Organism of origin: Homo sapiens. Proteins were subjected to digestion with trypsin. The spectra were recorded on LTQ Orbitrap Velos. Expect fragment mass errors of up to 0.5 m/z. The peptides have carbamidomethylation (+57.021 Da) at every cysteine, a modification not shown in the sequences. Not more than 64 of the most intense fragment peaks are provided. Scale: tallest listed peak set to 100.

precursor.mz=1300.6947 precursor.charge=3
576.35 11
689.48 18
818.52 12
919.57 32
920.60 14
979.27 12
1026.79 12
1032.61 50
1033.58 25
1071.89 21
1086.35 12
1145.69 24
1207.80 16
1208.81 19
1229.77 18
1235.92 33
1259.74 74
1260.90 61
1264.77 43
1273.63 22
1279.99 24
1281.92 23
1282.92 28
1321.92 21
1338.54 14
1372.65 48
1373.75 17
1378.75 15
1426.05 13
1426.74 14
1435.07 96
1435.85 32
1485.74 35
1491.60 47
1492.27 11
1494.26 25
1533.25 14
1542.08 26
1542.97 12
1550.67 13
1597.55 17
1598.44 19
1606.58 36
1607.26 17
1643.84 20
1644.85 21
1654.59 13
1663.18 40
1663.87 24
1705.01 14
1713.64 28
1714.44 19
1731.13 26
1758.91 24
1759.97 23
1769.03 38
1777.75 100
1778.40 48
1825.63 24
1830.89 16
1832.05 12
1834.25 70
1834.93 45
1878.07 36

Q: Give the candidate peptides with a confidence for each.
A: NLLVTM(ox)LIDQLCGRDPTLTDELLNILTELTQLSK
Probability: 0.99

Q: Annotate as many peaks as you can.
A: 576.35 is y5, 689.48 is y6, 818.52 is y7, 919.57 is y8, 920.60 is y8 13C, 979.27 is b17 2+, 1026.79 is b18-H2O 2+, 1032.61 is y9, 1033.58 is y9 13C, 1071.89 is y19 2+ or y28 3+, 1086.35 is b19 2+, 1145.69 is y10, 1235.92 is y22 2+, 1259.74 is y11, 1260.90 is y11 13C, 1264.77 is b22 2+, 1372.65 is y12 or y24 2+, 1435.07 is b25 2+, 1485.74 is y13, 1491.60 is b26 2+, 1494.26 is y26 2+, 1542.08 is b27 2+, 1550.67 is y27 2+, 1597.55 is b28-H2O 2+, 1606.58 is b28 2+, 1607.26 is y28 2+, 1643.84 is b14, 1644.85 is b14 13C, 1663.18 is b29 2+, 1713.64 is b30 2+, 1731.13 is y30 2+, 1758.91 is b15, 1759.97 is b15 13C, 1777.75 is b31 2+, 1830.89 is y16, 1832.05 is y16 13C, 1834.25 is b32 2+

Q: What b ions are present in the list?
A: b14, b15, b17, b19, b22, b25, b26, b27, b28, b29, b30, b31 and b32.

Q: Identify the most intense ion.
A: The peak at m/z 1777.75 belongs to b31 2+, i.e. the first 31 residues (NLLVTMLIDQLCGRDPTLTDELLNILTELTQ), charge 2+.

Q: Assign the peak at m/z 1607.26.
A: The m/z 1607.26 peak is y28 2+, meaning the last 28 residues (LIDQLCGRDPTLTDELLNILTELTQLSK), charge 2+.